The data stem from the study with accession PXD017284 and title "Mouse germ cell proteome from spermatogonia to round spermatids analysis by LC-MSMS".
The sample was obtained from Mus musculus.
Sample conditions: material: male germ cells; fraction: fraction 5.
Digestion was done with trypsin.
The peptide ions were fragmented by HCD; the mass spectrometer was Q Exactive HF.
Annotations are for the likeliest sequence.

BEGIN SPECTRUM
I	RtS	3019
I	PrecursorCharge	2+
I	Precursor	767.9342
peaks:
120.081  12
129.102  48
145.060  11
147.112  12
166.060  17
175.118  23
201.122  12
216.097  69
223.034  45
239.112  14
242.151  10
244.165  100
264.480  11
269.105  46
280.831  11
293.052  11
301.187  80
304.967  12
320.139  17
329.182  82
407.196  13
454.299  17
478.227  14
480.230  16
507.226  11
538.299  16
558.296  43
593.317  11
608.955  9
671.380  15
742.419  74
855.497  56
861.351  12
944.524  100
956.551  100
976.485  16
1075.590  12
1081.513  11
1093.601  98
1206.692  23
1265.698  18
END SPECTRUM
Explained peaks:
y1 +R	175.118
y6	558.296
y7 +L	671.380
y8 +A	742.419
y9 +I	855.497
y10 +T	956.551
y11 +H	1093.601
y12 +I	1206.692
b2 +SG	145.060
b3 +A	216.097
b4 +I	329.182
y11-18	1075.590
y11-18(2+)	538.299
a4	301.187
int(HT)	239.112
int(GAI)	242.151
Proposed peptide: SGAIIHTIALGPSAAR
ID confidence: firm
Calculated mass: 1533.8627 Da | Precursor error: -5.8 ppm | Backbone bonds with an ion: 10 of 15